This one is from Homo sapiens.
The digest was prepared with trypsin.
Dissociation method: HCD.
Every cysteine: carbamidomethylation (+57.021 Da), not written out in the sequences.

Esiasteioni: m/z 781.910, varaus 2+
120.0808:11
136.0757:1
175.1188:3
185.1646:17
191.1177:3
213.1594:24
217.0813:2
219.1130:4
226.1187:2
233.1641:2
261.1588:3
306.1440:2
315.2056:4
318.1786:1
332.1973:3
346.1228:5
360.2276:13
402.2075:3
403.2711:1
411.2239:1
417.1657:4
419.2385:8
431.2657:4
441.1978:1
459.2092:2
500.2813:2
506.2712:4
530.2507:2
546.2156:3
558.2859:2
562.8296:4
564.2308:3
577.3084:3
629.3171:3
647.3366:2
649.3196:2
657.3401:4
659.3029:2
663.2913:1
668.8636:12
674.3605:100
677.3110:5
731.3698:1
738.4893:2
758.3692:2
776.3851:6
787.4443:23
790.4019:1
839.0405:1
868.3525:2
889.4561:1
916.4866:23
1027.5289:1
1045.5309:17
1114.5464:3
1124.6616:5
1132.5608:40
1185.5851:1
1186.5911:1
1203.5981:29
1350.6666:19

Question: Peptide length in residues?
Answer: Length: 14 residues.

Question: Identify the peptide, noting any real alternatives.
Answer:
  VLFASQ[Deamidated]EIPASPFR	90%

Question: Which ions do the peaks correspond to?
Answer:
ion	m/z
imm F	120.0808
y1	175.1188
a2	185.1646
internal FA-CO	191.1177
b2	213.1594
internal SQ[Deamidated]	217.0813
internal FA	219.1130
internal LF-CO	233.1641
internal LF	261.1588
internal FAS	306.1440
internal LFA	332.1973
internal SQ[Deamidated]E	346.1228
b3	360.2276
a4	403.2711
internal EIPA	411.2239
y3	419.2385
b4	431.2657
internal SQ[Deamidated]EI	459.2092
b5-H2O	500.2813
y4	506.2712
y5	577.3084
b6	647.3366
y6-NH3	657.3401
y6	674.3605
b7-H2O	758.3692
b7	776.3851
y7	787.4443
y8	916.4866
y9	1045.5309
y10-H2O	1114.5464
y10	1132.5608
y11-H2O	1185.5851
y11-H2O M+1	1186.5911
y11	1203.5981
y12	1350.6666

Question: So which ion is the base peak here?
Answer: The identity of the m/z 674.3605 peak is y6: the last 6 residues (PASPFR), charge 1+.